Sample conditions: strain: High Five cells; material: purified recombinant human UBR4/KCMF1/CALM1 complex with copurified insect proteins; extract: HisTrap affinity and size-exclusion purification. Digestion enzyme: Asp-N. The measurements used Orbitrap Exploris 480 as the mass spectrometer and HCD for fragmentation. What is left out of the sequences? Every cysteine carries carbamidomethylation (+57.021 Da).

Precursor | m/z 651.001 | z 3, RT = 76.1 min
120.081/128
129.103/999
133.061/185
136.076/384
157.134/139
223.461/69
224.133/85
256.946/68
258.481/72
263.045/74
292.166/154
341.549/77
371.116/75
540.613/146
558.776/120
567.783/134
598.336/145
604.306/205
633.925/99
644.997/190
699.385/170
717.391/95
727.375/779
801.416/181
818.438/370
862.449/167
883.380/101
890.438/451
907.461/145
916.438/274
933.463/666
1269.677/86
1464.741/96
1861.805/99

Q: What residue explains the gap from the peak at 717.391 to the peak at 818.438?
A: A gap of 101.047 fits threonine (T), residue mass 101.048.

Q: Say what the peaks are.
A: b6 (727.375), y8 (933.463), b7 (890.438), immonium Y (136.076), y7 (818.438), y8-NH3 (916.438), y5 (604.306), prec-H2O+++ (644.997), y1 (133.061), y7-NH3 (801.416), y6-H2O (699.385), a7 (862.449), internal YK (292.166), b5 (598.336), b9-NH3++ (558.776), y6 (717.391)

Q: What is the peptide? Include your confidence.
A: [+42.0106]-ASRLQEYKDTLDRSLN (0.99)